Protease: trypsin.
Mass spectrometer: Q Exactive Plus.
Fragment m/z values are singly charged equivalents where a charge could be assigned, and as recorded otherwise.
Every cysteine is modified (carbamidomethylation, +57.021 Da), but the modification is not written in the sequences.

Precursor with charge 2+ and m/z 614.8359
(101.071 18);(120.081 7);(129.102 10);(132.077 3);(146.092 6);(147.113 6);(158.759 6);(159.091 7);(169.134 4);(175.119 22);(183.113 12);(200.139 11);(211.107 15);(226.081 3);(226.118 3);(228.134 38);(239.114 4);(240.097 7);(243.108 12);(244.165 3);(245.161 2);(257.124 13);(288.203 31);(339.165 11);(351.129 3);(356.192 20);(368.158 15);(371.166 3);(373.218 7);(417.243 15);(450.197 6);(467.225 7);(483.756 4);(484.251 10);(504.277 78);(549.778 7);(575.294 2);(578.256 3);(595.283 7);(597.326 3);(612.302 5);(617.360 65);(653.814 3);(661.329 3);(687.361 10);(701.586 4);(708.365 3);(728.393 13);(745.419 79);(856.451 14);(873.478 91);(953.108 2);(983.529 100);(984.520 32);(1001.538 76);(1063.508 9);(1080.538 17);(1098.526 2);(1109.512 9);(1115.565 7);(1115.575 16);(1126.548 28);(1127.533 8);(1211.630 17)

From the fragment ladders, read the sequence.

From precursor m/z 614.8359 and charge 2+, the neutral mass comes to 1227.657 Da.

y series read C-terminus first; origin at water plus a proton (19.018):
y1 175.119: +156.101 = R
y2 288.203: +113.084 = L/I
y3 417.243: +129.040 = E
y4 504.277: +87.034 = S
y5 617.360: +113.083 = L/I
y6 745.419: +128.059 = Q
y7 873.478: +128.059 = Q
y8 1001.538: +128.060 = Q
y9 1115.575: +114.037 = N
What is left from the last y ion to MH+: 113.09 = L/I

b series (read from the N-terminus; start 1.007, a proton):
b2 228.134: +227.127 = maybe A + R, or L/I + N, or Q + V; order not shown
b3 356.192: +128.058 = Q
b4 484.251: +128.059 = Q

Result: LNQQQLSELR, 1227.657 Da (calculated). The ladders do not distinguish L from I.

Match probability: 99%
Peak annotations:
175.119  y1
288.203  y2
417.243  y3
504.277  y4
617.360  y5
745.419  y6
373.218  y6^2
873.478  y7
1001.538  y8
1115.575  y9
228.134  b2
356.192  b3
484.251  b4
728.393  y6-NH3
856.451  y7-NH3
983.529  y8-H2O
549.778  y9-NH3^2
211.107  b2-NH3
339.165  b3-NH3
467.225  b4-NH3
595.283  b5-NH3
708.365  b6-NH3
200.139  a2
243.108  int NQ
257.124  int QQ
371.166  int NQQ
101.071  Q immonium